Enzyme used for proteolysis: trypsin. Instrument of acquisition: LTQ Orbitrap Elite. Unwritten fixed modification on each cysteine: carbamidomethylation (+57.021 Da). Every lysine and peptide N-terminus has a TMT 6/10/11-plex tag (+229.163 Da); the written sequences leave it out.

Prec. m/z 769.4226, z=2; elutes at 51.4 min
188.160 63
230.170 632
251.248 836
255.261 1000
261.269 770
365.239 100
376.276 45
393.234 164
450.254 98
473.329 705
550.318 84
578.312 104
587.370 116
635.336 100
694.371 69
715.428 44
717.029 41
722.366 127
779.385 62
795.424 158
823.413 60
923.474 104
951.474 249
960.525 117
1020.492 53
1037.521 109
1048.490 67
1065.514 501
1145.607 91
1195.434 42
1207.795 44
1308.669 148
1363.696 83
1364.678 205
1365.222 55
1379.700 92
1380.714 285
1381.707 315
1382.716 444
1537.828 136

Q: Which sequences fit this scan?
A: YGQGSTQNPK
Confidence: very strong, 99%
Alternative assignments: -

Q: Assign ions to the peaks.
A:
cleaved tag 230.170
a1 365.239
y1 376.276
b1 393.234
b2 450.254
y2 473.329
a3 550.318
b3 578.312
y3 587.370
b4 635.336
a5 694.371
y4 715.428
b5 722.366
a6 795.424
b6 823.413
a7 923.474
b7 951.474
y7 960.525
a8 1037.521
b8-17 1048.490
b8 1065.514
y9 1145.607
parent 1537.828

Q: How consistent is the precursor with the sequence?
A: Error +0.3 ppm vs. calculated m/z 769.4224.